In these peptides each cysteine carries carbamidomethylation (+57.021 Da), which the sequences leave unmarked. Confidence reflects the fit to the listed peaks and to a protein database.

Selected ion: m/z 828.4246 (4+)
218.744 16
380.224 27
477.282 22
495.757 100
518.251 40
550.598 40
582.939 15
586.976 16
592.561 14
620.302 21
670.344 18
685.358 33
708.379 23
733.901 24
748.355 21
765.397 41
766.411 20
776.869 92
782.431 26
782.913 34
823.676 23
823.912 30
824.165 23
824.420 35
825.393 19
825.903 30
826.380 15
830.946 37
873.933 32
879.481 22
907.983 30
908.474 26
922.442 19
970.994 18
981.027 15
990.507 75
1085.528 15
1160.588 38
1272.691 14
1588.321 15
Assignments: y7 at 708.379 | y8 at 765.397 | y10 at 990.507 | y10²⁺ at 495.757 | y13 at 1272.691 | y14²⁺ at 685.358 | y15²⁺ at 733.901 | y16²⁺ at 782.431 | y17²⁺ at 830.946 | y18²⁺ at 879.481 | y19²⁺ at 907.983 | b16²⁺ at 825.903 | b11-H2O at 1085.528 | prec-H2O⁴⁺ at 823.912 | prec-NH3⁴⁺ at 824.165 | internal PPPGK at 477.282 | prec-NH3⁴⁺ M+1 at 824.420
Best match: (carb)-GRPQGPPQQGGHQQGPPPPPPGKPQGPPPQGGR
Estimated confidence: 90%
Modified residues: carbamylation on the N-terminus
Elemental formula: C143H220N50O42
Calculated monoisotopic mass: 3309.6616 Da
Precursor error: +2.3 ppm
Explained intensity: 49%
Protein's organism: Homo sapiens
Precursor neutral mass: 3309.669 Da
Order taken from the database: G1-Q14, P21-K23, P24-Q25, P27-R33

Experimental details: The sample was taken from Homo sapiens. Protease used: trypsin. Precursor fragmentation: HCD.